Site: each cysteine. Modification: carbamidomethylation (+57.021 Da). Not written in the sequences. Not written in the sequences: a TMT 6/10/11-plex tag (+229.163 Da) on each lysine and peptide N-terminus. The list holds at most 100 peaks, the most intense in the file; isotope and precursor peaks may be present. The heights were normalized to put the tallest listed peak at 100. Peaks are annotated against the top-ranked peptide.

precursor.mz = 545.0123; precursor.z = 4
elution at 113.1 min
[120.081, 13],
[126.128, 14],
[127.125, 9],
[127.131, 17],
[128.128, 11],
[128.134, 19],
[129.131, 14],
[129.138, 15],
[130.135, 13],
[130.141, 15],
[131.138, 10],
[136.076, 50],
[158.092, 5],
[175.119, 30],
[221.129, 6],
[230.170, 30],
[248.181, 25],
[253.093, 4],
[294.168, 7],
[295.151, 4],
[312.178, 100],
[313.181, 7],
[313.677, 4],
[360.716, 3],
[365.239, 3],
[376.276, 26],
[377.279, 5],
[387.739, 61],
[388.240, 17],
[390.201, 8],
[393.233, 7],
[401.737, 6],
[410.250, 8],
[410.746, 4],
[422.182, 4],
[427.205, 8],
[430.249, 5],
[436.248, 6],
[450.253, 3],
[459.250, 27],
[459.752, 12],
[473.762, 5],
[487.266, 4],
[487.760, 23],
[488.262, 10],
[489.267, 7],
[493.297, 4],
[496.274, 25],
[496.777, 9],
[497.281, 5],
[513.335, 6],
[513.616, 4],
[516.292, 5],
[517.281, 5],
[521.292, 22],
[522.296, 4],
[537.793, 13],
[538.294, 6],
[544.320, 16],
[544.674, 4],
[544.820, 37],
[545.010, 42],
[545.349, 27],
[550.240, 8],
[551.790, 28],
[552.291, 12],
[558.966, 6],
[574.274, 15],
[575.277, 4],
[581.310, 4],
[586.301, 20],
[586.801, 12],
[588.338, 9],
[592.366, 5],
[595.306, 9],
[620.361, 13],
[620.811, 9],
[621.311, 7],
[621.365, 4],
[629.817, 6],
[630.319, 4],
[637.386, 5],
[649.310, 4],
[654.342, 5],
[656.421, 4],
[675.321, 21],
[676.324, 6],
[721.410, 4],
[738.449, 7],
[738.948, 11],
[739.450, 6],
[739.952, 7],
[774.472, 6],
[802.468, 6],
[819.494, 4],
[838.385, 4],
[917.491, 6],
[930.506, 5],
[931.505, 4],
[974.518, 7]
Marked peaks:
y(1) +R	175.119
y(2) +H	312.178
y(3) +D	427.205
y(4) +F	574.274
y(5) +T	675.321
y(6) +Y	838.385
b(1) +Y	393.233
b(2) +Q	521.292
b(3) +V	620.361
y(1)-NH3	158.092
y(2)-H2O	294.168
y(2)-NH3	295.151
b(5)-CH4SO	802.468
a(1)	365.239
a(2)	493.297
a(3)	592.366
prec⁴⁺	545.010
F immonium	120.081
Y immonium	136.076
whole tag	230.170
reporter	126.128
reporter	127.125
reporter	127.131
reporter	128.128
reporter	128.134
reporter	129.131
reporter	129.138
reporter	130.135
reporter	130.141
reporter	131.138
y(2)+i	313.181
b(2)+i	522.296
y(4)+i	575.277
b(3)+i	621.365
y(5)+i	676.324
Best match: YQVM[Oxidation]VNGQSSYTFDHR - almost certain, 99%
PTMs: oxidation on M4
Elemental formula: C92[13C]4H142N25[15N]O30S
Mass error: -0.4 ppm
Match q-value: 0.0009
Protein match: Galectin-10 (CLC, Q05315)
Location: 100-115
Precursor neutral mass: 2176.020 Da
Order not shown by the fragments: M4-S10

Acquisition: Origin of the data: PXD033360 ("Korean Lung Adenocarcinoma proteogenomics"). The sample material stems from Homo sapiens. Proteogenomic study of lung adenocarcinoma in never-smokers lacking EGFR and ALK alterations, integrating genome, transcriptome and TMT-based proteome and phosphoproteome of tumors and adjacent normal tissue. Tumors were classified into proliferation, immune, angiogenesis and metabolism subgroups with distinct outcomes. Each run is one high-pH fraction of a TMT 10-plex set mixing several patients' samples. Conditions of this sample: material: lung tissue; clinical group: never-smoker lung adenocarcinoma without EGFR or ALK alteration; extract: tryptic peptides, high-pH reversed-phase fraction, global proteome; fraction: 12. For digestion, trypsin was used. Note that the data were acquired on Q Exactive with HCD fragmentation.